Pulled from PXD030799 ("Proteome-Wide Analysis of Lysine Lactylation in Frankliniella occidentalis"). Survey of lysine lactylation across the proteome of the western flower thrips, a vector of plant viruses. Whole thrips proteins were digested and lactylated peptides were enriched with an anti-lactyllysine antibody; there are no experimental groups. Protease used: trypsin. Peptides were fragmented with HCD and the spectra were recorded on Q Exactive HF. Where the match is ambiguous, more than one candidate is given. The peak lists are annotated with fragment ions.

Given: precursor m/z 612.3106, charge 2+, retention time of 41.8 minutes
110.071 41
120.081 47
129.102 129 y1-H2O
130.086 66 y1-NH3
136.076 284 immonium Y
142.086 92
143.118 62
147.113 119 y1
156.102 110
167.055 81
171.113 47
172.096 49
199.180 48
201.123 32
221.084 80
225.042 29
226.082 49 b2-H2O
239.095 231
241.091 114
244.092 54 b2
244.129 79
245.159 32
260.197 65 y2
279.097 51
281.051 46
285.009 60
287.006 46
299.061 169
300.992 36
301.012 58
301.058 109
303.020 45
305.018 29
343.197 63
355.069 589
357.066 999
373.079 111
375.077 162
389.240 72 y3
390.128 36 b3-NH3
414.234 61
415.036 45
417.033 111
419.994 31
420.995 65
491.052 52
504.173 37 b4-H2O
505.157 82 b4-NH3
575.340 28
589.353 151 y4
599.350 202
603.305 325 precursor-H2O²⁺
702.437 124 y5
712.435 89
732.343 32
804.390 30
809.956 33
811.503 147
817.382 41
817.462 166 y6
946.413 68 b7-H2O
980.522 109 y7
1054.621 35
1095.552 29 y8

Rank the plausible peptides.
QDYDLK[+72.0211]ELK, probable

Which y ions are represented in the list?
y1, y2, y3, y4, y5, y6, y7 and y8.